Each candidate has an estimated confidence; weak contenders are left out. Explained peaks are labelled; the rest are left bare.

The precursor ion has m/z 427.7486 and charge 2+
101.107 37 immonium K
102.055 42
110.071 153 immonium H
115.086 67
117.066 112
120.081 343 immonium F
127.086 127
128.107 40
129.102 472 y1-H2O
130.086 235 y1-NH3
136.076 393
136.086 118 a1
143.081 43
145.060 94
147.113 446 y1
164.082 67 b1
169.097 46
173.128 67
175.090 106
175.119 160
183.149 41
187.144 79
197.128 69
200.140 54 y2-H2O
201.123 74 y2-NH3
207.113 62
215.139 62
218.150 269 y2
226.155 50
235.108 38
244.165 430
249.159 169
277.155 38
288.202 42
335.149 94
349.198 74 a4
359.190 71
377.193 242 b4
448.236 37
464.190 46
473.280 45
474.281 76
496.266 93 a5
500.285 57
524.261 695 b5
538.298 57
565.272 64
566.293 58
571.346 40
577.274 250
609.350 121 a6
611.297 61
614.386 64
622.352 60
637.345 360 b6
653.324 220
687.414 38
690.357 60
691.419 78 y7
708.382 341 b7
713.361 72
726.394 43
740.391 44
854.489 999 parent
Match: [Delta:H(2)C(2)]-HGGVFIAK
Estimated confidence: good, 90%
Mods: an acetaldehyde adduct on the N-terminus
Calculated monoisotopic mass: 853.4810 Da
Backbone bonds with an ion: 5 of 7
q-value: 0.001
Precursor neutral mass: 853.483 Da

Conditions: The sample was sourced from Nicotiana benthamiana. Conditions of this sample: material: leaf nuclear fractions and isolated Cajal bodies; extract: fluorescence-activated sorted nuclei and particles, crosslink reversed; method: label-free, Orbitrap Exploris 480, top20 HCD; pooled peak list. The digest was prepared with trypsin. Peaks come from MaxQuant's processed lists, in which most multiply charged fragments are given as 1+.